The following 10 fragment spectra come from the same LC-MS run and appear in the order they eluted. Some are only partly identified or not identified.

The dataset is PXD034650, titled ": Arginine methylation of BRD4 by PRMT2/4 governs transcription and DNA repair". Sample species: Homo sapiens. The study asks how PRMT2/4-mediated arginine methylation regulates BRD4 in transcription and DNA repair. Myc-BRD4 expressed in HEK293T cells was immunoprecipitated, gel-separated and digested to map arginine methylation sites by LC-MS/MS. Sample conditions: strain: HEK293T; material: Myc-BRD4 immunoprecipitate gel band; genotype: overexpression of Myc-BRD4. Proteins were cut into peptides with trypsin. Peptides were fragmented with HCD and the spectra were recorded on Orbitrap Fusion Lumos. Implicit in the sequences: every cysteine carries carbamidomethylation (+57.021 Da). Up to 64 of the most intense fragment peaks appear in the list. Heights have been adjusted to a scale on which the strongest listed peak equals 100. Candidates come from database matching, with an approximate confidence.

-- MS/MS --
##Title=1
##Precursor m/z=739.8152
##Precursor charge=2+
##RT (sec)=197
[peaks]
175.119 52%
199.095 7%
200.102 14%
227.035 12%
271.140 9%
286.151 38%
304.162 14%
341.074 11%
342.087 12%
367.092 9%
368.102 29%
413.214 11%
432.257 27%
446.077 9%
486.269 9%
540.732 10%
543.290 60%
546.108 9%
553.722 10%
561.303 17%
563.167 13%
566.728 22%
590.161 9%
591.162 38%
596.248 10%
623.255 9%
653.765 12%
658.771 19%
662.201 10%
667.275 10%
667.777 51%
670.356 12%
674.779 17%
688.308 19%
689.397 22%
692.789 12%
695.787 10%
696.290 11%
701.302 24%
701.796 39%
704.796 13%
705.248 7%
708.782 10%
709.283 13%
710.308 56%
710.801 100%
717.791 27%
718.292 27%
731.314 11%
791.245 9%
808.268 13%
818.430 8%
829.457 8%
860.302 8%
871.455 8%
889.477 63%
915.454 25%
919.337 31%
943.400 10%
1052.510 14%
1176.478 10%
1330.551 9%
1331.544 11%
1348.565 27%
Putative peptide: AQAEHAEKEKER, carrying an iron(III) ion in place of three protons (+52.911 Da) at an undetermined site
Match confidence: 90%
Other possibilities: none in contention
Species: Homo sapiens
Ions assigned: 889.477: y7 | 543.290: y4-H2O | 175.119: y1 | 286.151: y2-H2O | 432.257: y3 | 689.397: y5 | 561.303: y4 | 200.102: b2 | 304.162: y2 | 731.314: precursor-NH3 2+ | 696.290: y11-NH3 2+ isotope | 695.787: y11-NH3 2+ | 271.140: b3 | 590.161: b5 | 871.455: y7-H2O | 818.430: y6

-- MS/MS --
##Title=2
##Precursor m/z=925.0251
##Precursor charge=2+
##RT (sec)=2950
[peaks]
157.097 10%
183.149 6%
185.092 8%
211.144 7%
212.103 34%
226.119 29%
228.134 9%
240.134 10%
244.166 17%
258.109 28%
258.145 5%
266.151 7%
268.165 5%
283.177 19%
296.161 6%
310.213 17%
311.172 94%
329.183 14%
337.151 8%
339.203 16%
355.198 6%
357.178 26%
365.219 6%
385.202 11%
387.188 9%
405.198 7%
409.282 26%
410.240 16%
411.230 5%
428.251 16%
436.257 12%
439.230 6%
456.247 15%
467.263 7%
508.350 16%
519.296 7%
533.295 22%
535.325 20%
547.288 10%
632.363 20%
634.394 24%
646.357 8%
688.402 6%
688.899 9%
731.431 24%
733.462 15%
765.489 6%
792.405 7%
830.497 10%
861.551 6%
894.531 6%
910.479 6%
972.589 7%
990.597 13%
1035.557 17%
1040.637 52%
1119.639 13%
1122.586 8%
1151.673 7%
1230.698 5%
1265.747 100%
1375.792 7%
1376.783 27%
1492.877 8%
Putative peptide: (fo)-AASVVQPQPLVVVKEEK
Match confidence: 60%
Other possibilities: AAS(fo)VVQPQPLVVVKEEK (confidence 25%)
Species: Homo sapiens
Ions assigned (first sequence): 1265.747: y11 | 1040.637: y9 | 258.109: b3 | 1376.783: y12-NH3 | 357.178: b4 | 409.282: internal PLVV | 731.431: y6 | 634.394: internal PQPLVV | 533.295: y4 | 632.363: y5 | 535.325: internal PQPLV | 310.213: internal PLV | 428.251: a5 | 339.203: internal QPL | 508.350: internal PLVVV | 456.247: b5 | 329.183: a4 | 436.257: internal PQPL | 830.497: y7 | 688.899: y12-NH3 2+ | 387.188: y3-H2O | 1492.877: y13 | 1375.792: y12-H2O | 405.198: y3 | 1151.673: y10-NH3 | 688.402: y12-H2O 2+ | 258.145: y2-H2O

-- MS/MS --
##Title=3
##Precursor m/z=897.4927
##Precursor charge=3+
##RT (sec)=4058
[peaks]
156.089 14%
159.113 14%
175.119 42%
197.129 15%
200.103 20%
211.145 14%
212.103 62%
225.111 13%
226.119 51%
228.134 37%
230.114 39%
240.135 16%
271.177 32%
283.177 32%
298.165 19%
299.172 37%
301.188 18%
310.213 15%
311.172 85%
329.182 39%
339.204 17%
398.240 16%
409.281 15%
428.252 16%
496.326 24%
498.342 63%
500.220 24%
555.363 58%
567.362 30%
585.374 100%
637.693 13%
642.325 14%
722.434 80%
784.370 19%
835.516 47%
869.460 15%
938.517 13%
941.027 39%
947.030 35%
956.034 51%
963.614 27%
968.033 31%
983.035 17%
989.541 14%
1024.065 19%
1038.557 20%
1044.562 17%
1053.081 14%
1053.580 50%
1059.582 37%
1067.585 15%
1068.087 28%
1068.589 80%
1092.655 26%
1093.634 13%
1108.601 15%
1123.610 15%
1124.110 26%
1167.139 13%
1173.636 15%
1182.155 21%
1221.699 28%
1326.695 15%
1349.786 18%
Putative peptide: no confident match

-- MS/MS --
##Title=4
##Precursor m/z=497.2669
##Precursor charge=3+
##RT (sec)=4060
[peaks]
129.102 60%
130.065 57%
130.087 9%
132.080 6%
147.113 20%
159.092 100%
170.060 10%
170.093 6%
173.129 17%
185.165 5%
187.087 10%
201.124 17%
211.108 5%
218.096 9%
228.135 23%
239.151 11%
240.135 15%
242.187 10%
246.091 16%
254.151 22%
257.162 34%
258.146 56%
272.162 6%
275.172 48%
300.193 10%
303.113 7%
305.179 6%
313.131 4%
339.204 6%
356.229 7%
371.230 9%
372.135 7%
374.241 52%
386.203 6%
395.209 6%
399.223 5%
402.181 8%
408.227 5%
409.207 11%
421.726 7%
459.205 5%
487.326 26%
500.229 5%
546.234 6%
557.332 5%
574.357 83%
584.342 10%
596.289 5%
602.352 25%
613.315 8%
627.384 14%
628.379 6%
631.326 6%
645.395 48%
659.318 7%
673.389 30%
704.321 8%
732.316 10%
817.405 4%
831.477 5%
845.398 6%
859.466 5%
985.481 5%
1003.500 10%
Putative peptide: IKNMGSWAS(fo)LVQK
Match confidence: 70%
Other possibilities: IKNMGS(fo)WASLVQK (confidence 15%)
Species: Homo sapiens
Ions assigned (first sequence): 159.092: Imm-W | 129.102: y1-H2O | 258.146: y2-NH3 | 374.241: y3 | 275.172: y2 | 257.162: y2-H2O | 673.389: y6 | 487.326: y4 | 602.352: y5 | 228.135: internal VQ | 147.113: y1 | 246.091: internal NM | 409.207: b7 2+ | 242.187: b2 | 584.342: y5-H2O | 130.087: y1-NH3 | 218.096: internal NM-CO | 613.315: b6-H2O | 402.181: internal GSWA | 421.726: y7-NH3 2+ | 303.113: internal NMG | 356.229: b3 | 631.326: b6 | 339.204: b3-NH3 | 399.223: internal AS(fo)LV | 859.466: y7 | 817.405: b7

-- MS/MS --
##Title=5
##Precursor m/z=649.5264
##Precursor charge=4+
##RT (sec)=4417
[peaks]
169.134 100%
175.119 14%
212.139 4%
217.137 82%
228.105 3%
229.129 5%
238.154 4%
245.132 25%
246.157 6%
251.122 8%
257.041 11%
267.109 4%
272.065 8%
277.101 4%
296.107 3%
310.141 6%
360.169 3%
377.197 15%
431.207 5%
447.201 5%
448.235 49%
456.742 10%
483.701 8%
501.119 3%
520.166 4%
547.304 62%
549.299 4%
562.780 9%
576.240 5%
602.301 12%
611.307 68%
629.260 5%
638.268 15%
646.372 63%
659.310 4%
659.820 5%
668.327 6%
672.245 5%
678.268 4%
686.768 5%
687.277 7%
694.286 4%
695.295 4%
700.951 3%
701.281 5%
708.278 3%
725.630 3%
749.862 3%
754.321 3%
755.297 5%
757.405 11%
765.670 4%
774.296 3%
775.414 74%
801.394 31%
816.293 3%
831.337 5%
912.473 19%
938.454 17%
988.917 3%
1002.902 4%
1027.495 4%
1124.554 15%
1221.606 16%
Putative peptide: none found

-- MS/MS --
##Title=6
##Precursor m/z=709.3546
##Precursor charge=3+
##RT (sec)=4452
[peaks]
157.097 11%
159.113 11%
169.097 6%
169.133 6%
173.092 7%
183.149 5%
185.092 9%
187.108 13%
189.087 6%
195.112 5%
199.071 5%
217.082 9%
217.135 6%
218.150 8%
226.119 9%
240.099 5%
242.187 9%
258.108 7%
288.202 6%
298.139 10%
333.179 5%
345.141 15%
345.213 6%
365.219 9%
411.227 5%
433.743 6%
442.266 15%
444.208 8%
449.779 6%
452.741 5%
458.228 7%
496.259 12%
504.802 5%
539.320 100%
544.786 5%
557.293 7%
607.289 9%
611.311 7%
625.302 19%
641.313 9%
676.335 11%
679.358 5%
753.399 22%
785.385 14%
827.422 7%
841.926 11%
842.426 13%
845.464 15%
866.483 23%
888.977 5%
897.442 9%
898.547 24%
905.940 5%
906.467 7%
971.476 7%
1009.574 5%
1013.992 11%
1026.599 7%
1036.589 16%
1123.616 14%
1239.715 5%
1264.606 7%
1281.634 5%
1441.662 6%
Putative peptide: VSEQLKCCS(-h2o)GILKEM(ox)FAK
Match confidence: 65%
Other possibilities: VSEQLKCCSGILKE(-h2o)M(ox)FAK (confidence 20%)
Species: Homo sapiens
Ions assigned (first sequence): 345.141: internal SEQ | 785.385: y13 2+ | 187.108: b2 | 842.426: y14 2+ isotope | 676.335: y17 3+ | 159.113: a2 | 1013.992: y17 2+ | 841.926: y14 2+ | 298.139: b3-H2O | 897.442: y15-NH3 2+ | 365.219: y3 | 218.150: y2 | 444.208: b4 | 557.293: b5 | 458.228: internal SEQL | 1264.606: y11-NH3 | 169.097: b2-H2O | 1441.662: y12 | 1281.634: y11

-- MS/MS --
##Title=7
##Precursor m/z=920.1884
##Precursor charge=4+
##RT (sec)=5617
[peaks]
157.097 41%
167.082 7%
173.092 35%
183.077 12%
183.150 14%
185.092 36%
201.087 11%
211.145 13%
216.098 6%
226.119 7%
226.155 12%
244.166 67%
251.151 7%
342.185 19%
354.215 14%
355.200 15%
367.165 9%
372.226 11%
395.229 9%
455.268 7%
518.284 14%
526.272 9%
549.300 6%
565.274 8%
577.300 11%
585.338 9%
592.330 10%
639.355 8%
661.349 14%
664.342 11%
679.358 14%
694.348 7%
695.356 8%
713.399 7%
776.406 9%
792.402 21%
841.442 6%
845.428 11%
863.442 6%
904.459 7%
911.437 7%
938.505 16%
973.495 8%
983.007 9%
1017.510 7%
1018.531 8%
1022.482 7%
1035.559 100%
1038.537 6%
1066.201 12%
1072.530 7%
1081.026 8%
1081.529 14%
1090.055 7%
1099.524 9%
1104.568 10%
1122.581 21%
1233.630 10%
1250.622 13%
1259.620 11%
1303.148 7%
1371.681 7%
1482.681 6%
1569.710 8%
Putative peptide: EAPSPLMIHSPQMSQFQS(ph)LTHQSPPQQNVQPK
Match confidence: 25%
Other possibilities: EAPS(ph)PLMIHSPQMSQFQSLTHQSPPQQNVQPK (confidence 20%); EAPSPLMIHS(ph)PQMSQFQSLTHQSPPQQNVQPK (confidence 20%); EAPSPLMIHSPQMSQFQSLT(ph)HQSPPQQNVQPK (confidence 5%)
Ions assigned (first sequence): 1035.559: y9 | 244.166: y2 | 157.097: internal PS-CO | 185.092: internal PS | 173.092: a2 | 1122.581: y10 | 792.402: y14-H2O 2+ | 342.185: internal PLM | 938.505: y8 | 355.200: y3-NH3 | 518.284: y9 2+ | 354.215: y3-H2O | 679.358: internal PLMIHS | 1081.529: y19-H3PO4 2+ isotope | 183.150: internal PL-CO | 211.145: internal PL | 183.077: b2-H2O | 226.155: y2-H2O | 577.300: b6-H2O | 201.087: b2 | 664.342: internal PPQQNV | 372.226: y3 | 1233.630: y11-NH3 | 1104.568: y10-H2O | 592.330: internal PLMIH | 526.272: internal PSPLM | 367.165: b4-H2O | 395.229: internal PSPL | 585.338: y5 | 1018.531: y9-NH3 | 973.495: y17-H3PO4 2+ | 1081.026: y19-H3PO4 2+ | 639.355: internal PSPLMI | 565.274: internal PPQQN | 713.399: y6 | 226.119: internal PQ | 1022.482: y17 2+ | 694.348: y12 2+ | 455.268: internal PLMI | 167.082: internal PS-H2O | 251.151: internal IH | 841.442: y7 | 216.098: internal SQ

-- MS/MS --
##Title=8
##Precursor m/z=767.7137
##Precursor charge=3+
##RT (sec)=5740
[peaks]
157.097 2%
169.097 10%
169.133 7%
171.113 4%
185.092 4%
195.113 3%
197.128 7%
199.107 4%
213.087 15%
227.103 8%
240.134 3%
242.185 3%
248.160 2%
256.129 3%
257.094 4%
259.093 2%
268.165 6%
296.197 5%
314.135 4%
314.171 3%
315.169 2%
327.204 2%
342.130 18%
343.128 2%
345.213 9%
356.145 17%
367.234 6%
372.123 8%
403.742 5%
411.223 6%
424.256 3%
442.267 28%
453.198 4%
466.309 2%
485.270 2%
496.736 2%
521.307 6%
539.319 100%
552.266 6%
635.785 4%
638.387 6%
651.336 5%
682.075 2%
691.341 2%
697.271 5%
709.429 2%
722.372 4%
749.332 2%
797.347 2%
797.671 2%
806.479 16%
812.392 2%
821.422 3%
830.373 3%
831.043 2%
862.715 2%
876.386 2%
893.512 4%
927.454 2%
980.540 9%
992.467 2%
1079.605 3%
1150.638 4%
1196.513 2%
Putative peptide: (fo)-MPDEPEEPVVAVSSPAVPPPTK
Match confidence: 90%
Other possibilities: none in contention
Modifications: formylation on the N-terminus; Precursor error: -2.3 ppm; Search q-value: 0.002; Species: Homo sapiens
Ions assigned: 539.319: y5 | 442.267: y4 | 342.130: internal PDE | 356.145: internal EPE | 806.479: y8 | 213.087: internal PD | 169.097: internal PA | 980.540: y10 | 345.213: y3 | 227.103: internal EP | 372.123: b3 | 169.133: internal PV-CO | 197.128: internal PV | 268.165: internal PAV | 638.387: y6 | 367.234: internal PVVA | 521.307: y5-H2O | 552.266: internal PEEPV | 651.336: internal PEEPVV | 403.742: y8 2+ | 296.197: internal PVV | 697.271: internal PDEPEE | 257.094: b2 | 893.512: y9 | 453.198: internal PEEP | 185.092: internal SP | 1150.638: y12 | 199.107: internal PT | 171.113: internal VA | 424.256: y4-H2O | 256.129: internal SPA | 195.113: internal PP | 1079.605: y11 | 248.160: y2 | 327.204: y3-H2O | 157.097: internal SP-CO | 709.429: y7 | 259.093: internal EE

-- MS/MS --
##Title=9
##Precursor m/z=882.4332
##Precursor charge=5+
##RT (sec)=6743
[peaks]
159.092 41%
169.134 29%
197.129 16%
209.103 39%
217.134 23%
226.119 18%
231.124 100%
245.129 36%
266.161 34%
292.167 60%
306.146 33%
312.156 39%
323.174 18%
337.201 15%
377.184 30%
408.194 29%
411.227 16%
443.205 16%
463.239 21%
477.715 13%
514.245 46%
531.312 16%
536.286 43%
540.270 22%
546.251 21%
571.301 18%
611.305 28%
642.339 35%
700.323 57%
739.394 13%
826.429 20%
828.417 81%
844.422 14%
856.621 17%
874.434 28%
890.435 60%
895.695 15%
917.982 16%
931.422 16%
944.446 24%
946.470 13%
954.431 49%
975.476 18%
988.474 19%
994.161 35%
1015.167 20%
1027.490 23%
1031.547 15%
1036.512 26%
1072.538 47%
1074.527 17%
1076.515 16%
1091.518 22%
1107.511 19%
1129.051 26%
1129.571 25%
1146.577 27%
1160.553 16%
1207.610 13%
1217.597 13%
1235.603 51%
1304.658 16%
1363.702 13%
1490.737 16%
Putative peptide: KHAAYAWPFYKPVDVEALGLH(ox)DYCDIIKHPMDM(diox)STIK
Match confidence: 15%
Other possibilities: KHAAYAWPFYKPVDVEALGLHDYCDIIKHPM(ox)DM(diox)STIK (confidence 10%); KHAAYAWPFYKP(ox)VDVEALGLHDYCDIIKHPMDM(diox)STIK (confidence 5%)
Ions assigned (first sequence): 828.417: b7 | 1235.603: b10 | 954.431: y8 | 1072.538: b9 | 536.286: internal PFYK | 159.092: Imm-W | 312.156: internal PVD | 642.339: b6 | 266.161: b2 | 306.146: internal AAY | 377.184: internal AAYA | 408.194: internal PFY | 611.305: y5 | 540.270: internal PVDVE | 463.239: b8 2+ | 546.251: y9 2+ | 988.474: b25 3+ | 571.301: b5 | 411.227: internal PVDV | 443.205: internal HAAY | 337.201: b3 | 477.715: y8 2+ | 1217.597: b10-H2O | 1363.702: b11 | 1207.610: a10

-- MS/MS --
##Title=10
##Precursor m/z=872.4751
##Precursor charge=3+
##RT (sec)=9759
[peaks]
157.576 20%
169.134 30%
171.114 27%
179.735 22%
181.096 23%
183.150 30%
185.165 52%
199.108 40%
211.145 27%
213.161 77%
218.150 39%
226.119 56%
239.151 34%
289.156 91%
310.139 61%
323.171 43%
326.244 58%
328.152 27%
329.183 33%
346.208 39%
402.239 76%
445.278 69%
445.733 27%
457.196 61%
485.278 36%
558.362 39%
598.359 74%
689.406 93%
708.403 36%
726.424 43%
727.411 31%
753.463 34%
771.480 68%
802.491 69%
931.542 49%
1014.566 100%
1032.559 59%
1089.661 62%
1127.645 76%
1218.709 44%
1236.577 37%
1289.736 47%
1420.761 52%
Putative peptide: (fo)-LFLQKINELPTEETEIMIVQAK
Match confidence: 90%
Other possibilities: none in contention
Modifications: formylation on the N-terminus; Precursor error: +4.1 ppm; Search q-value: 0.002; Species: Homo sapiens
Ions assigned: 1014.566: b8 | 689.406: y6 | 289.156: b2 | 213.161: internal IV | 402.239: b3 | 1127.645: b9 | 802.491: y7 | 445.278: y4 | 771.480: b6 | 457.196: internal PTEE | 310.139: internal PTE-H2O | 185.165: internal IV-CO | 931.542: y8 | 199.108: internal PT | 218.150: y2 | 558.362: y5 | 346.208: y3 | 753.463: b6-H2O | 329.183: y3-NH3 | 183.150: internal LP-CO | 171.114: internal PT-CO | 211.145: internal LP | 328.152: internal PTE | 181.096: internal PT-H2O